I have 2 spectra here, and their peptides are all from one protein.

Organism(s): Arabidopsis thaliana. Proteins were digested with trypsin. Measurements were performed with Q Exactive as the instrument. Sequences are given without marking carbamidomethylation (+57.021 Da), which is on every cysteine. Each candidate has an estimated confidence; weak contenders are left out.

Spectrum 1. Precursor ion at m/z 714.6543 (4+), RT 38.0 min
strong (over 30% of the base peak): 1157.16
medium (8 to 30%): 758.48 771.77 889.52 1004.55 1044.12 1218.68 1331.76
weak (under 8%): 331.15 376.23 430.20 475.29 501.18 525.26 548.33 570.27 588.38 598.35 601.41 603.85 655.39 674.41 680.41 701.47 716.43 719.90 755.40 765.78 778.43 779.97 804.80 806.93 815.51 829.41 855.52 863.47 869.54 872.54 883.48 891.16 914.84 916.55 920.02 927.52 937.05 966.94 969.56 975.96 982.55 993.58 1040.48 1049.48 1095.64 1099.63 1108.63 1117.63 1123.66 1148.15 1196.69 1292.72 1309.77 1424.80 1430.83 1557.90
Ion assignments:
y22^2+	1157.16
y22^3+	771.77
y10	1004.55
y12	1218.68
y8	758.48
y9	889.52
y13	1331.76
y20^2+	1044.12
y26^3+	891.16
y22-H2O^2+	1148.15
y11	1117.63
y6	588.38
y21^2+	1108.63
y14	1430.83
y27^3+	914.84
y18^2+	937.05
y25^2+	1292.72
y5	475.29
y11-H2O	1099.63
y19^2+	993.58
y23^3+	804.80
b6-H2O	525.26
y15^2+	779.97
Candidates, best first:
  IASGDVPETIEGKKVITLDMGLLVAGTK, 99%

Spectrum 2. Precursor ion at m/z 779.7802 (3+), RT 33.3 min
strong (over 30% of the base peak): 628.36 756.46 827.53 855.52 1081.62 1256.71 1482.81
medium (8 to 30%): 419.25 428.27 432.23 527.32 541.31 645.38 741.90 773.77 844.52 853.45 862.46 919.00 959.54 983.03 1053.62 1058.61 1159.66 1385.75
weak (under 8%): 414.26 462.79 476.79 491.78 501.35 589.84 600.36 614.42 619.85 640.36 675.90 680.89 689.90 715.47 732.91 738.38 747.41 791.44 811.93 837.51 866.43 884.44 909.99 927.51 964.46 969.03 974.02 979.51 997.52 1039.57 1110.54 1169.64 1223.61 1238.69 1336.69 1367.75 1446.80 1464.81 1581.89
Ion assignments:
y11	1256.71
y13	1482.81
b7	855.52
b5	628.36
b9	1081.62
a7	827.53
b6	756.46
y8	959.54
b17^2+	983.03
y9	1058.61
y10	1159.66
b7^2+	428.27
b15^2+	862.46
b15-H2O^2+	853.45
y13^2+	741.90
b9^2+	541.31
y12	1385.75
a9	1053.62
b7-H2O^2+	419.25
b3	432.23
b16^2+	919.00
p-H2O^3+	773.77
y7	844.52
a5	600.36
b7-H2O	837.51
b18^2+	1039.57
b13^2+	747.41
b14^2+	811.93
b16-H2O^2+	909.99
y6	715.47
b12^2+	689.90
b8^2+	476.79
y13-H2O^2+	732.91
y13-H2O	1464.81
y11-H2O	1238.69
y12-H2O	1367.75
y4	501.35
b17-H2O^2+	974.02
y14^2+	791.44
b11^2+	640.36
y5	614.42
y11-H2O^2+	619.85
y14	1581.89
b10^2+	589.84
b12-H2O^2+	680.89
Candidates, best first:
  RFQPVKVPEPTVDETIQILK, 99%

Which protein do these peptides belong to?
Chaperone protein ClpC1, chloroplastic (CLPC1, Q9FI56).

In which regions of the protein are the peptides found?
IASGDVPETIEGKKVITLDMGLLVAGTK (319-346), RFQPVKVPEPTVDETIQILK (427-446).

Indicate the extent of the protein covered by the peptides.
They cover 5% of the protein, 48 of its 929 residues.